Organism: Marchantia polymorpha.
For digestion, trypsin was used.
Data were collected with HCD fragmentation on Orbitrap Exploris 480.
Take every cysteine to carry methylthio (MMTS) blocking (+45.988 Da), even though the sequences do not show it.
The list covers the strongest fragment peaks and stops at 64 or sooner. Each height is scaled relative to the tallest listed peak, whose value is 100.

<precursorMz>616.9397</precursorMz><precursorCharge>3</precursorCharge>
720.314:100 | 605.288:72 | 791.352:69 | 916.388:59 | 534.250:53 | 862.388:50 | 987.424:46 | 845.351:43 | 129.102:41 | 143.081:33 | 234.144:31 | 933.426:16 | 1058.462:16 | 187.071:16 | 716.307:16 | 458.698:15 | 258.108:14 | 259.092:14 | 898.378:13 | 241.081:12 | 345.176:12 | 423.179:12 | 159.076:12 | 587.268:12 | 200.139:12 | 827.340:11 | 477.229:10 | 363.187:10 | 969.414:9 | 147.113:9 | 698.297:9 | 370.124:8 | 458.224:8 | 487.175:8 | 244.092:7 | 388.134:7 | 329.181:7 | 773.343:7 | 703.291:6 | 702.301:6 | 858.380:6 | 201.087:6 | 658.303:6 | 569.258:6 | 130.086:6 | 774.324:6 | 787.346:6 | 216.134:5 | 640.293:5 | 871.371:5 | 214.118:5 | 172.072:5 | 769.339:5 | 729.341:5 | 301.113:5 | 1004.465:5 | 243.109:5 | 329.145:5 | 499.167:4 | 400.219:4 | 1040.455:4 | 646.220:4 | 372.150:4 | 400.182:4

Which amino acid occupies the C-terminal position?
Lysine, K.

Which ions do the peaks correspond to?
720.314 is y7, 605.288 is y6, 791.352 is y8, 916.388 is b8, 534.250 is y5, 862.388 is y9, 987.424 is b9, 845.351 is b7, 129.102 is y1-H2O, 143.081 is int. AA, 234.144 is y2, 933.426 is y10, 1058.462 is b10, 187.071 is int. AD, 716.307 is b6, 458.698 is b8(2+), 258.108 is int. AAD, 259.092 is int. EE, 898.378 is b8-H2O, 241.081 is int. EE-H2O, 345.176 is y3-H2O, 423.179 is b7(2+), 159.076 is int. AD-CO, 587.268 is b5, 200.139 is b2, 827.340 is b7-H2O, 477.229 is y4, 363.187 is y3, 969.414 is b9-H2O, 147.113 is y1, 698.297 is b6-H2O, 370.124 is int. EEE-H2O, 458.224 is b4, 244.092 is int. NE, 388.134 is int. EEE, 329.181 is b3, 773.343 is y8-H2O, 703.291 is y7-NH3, 702.301 is y7-H2O, 201.087 is int. EA, 569.258 is b5-H2O, 130.086 is y1-NH3, 774.324 is y8-NH3, 216.134 is y2-H2O, 214.118 is int. AAA, 172.072 is int. GN, 301.113 is int. GNE, 1004.465 is y11, 243.109 is int. AGN, 329.145 is int. AAAD, 1040.455 is b10-H2O, 372.150 is int. AGNE

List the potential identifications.
AKEEEEEAAAADAGNESK (confident)

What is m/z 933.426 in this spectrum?
The peak at m/z 933.426 is assigned to y10, which represents the last 10 residues (AAADAGNESK), charge 1+.

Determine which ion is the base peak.
The annotation at m/z 720.314 is y7, which stands for the last 7 residues (DAGNESK), charge 1+.

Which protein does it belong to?
DUF4704 domain-containing protein (Mp_6g16270, A0AAF6BSM7), residues 18 to 35 (not unique: other genes encoding it, 1).

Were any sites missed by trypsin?
1, namely after K2.